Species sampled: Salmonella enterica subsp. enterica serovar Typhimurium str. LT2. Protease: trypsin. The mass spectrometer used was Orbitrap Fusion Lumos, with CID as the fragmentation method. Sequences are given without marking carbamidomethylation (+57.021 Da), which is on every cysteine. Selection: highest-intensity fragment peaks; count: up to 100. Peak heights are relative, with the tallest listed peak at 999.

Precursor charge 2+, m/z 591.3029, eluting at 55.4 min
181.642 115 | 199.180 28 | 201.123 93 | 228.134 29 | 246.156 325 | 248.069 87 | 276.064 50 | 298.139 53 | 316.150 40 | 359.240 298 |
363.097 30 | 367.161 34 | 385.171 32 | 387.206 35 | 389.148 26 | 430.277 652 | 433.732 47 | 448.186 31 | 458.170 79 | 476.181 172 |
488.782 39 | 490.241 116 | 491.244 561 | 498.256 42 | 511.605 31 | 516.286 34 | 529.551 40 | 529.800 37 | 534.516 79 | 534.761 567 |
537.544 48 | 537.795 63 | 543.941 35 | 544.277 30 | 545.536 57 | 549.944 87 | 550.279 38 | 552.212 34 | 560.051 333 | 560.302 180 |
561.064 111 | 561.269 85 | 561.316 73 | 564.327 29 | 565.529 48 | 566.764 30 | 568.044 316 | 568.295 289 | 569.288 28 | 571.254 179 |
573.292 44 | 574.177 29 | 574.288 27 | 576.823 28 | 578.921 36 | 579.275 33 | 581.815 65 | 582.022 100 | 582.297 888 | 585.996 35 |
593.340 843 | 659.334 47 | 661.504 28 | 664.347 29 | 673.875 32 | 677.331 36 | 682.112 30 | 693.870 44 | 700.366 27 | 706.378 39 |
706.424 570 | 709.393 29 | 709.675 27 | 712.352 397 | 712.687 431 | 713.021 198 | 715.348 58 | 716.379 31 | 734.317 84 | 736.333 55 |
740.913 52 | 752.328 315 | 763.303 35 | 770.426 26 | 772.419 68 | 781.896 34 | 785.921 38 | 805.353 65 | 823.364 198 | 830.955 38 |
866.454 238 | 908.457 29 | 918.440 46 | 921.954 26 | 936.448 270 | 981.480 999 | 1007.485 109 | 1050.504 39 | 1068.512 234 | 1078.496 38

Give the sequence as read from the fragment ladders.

Precursor (2+) at m/z 591.3029: neutral mass 1180.591 Da.

y-ion ladder, read starting at the C-terminus, from H2O plus a proton (19.018):
y2 246.156: +227.138 = maybe A + R, or L/I + N, or Q + V; order not shown
y3 359.240: +113.084 = L/I
y4 430.277: +71.037 = A
y5 593.340: +163.063 = Y
y6 706.424: +113.084 = L/I
y7 866.454: +160.030 = C(+57.02)
y8 981.480: +115.026 = D
y9 1068.512: +87.032 = S
MH+ exceeds the last y ion by 113.09, corresponding to L/I

b fragments, read from the N-terminus, starting with one proton (1.007):
b2 201.123: +200.116 = maybe L/I + S, or T + V; order not shown
b3 316.150: +115.027 = D
b4 476.181: +160.031 = C(+57.02)
b6 752.328: +276.147 = maybe L/I + Y; order not shown
b7 823.364: +71.036 = A
b8 936.448: +113.084 = L/I
b9 1007.485: +71.037 = A
Whole peptide (MH+, less water) minus the last b ion: 156.10 = R

The match is the peptide LSDCLYALAR. Its calculated mass is 1180.591 Da. The mass differences alone cannot distinguish L from I.

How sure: confident
Ion assignments: 246.156 [y2] | 359.240 [y3] | 430.277 [y4] | 593.340 [y5] | 706.424 [y6] | 866.454 [y7] | 433.732 [y7(2+)] | 981.480 [y8] | 491.244 [y8(2+)] | 1068.512 [y9] | 534.761 [y9(2+)] | 201.123 [b2] | 316.150 [b3] | 476.181 [b4] | 752.328 [b6] | 823.364 [b7] | 936.448 [b8] | 1007.485 [b9] | 1050.504 [y9-H2O] | 298.139 [b3-H2O] | 458.170 [b4-H2O] | 571.254 [b5-H2O] | 734.317 [b6-H2O] | 805.353 [b7-H2O] | 918.440 [b8-H2O] | 448.186 [a4] | 908.457 [a8] | 582.297 [p-H2O(2+)] | 248.069 [int DC-CO] | 276.064 [int DC] | 363.097 [int SDC] | 389.148 [int DCL] | 552.212 [int DCLY]